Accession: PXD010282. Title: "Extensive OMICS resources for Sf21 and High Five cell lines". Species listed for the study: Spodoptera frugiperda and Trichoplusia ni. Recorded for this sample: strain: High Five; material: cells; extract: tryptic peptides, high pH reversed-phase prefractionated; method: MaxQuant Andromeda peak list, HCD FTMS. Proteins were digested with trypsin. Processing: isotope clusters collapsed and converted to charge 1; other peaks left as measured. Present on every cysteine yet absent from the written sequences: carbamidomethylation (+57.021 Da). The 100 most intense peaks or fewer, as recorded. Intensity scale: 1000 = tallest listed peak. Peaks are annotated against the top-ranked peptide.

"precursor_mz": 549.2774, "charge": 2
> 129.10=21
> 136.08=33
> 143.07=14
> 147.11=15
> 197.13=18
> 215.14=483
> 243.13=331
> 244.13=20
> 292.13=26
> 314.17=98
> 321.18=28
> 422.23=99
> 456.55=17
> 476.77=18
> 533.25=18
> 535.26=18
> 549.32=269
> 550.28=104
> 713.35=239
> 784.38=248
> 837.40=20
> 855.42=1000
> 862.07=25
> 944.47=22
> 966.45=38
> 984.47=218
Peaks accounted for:
ion	m/z
y8	855.42
a2	215.14
b2	243.13
y7	784.38
y6	713.35
y9	984.47
y4	422.23
b3	314.17
y9-H2O	966.45
imm Y	136.08
y3	321.18
int YQ	292.13
y1-H2O	129.10
y5-NH3	533.25
y1	147.11
Top candidate: LEAAYQTSSK
P(correct): 0.99
PTMs: none
Molecular formula: C47H76N12O18
Calculated monoisotopic mass: 1096.5401 Da
Error: +0.2 ppm
Explained intensity: 84%
Backbone bonds with an ion: 7 of 9
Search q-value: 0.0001
Protein's organism: Trichoplusia ni
Precursor neutral mass: 1096.540 Da